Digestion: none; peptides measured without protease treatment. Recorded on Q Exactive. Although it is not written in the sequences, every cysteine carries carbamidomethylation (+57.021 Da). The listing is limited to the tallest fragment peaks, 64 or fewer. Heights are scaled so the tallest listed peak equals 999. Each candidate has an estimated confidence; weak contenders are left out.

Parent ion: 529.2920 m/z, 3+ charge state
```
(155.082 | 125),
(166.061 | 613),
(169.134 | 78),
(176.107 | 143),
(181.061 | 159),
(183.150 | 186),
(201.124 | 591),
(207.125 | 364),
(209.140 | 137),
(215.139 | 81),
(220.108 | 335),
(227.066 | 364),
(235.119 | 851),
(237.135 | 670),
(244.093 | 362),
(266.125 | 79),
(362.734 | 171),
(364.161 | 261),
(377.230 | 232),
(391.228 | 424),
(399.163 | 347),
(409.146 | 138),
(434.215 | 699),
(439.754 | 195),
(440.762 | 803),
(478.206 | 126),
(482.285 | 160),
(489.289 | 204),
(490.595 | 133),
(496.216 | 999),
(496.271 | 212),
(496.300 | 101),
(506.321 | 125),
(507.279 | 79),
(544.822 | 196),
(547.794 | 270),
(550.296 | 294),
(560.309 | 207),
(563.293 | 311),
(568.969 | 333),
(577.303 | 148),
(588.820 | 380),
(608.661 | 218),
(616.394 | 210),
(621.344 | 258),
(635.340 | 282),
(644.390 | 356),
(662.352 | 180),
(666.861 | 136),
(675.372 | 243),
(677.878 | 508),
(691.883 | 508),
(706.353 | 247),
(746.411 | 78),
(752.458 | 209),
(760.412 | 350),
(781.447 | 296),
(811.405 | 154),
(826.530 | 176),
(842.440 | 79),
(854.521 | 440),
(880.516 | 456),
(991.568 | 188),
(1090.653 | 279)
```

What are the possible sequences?
1. VHLRVFQPLPHEN | confident

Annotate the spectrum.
{"209.140": "a2", "237.135": "b2", "244.093": "y2-H2O", "364.161": "int(PHE)", "399.163": "y3", "440.762": "b7++", "478.206": "y4-H2O", "489.289": "b8++", "496.216": "y4", "496.271": "y12+++", "506.321": "b4", "666.861": "y11-NH3++", "675.372": "y11++", "706.353": "y6", "752.458": "b6", "880.516": "b7", "1090.653": "b9"}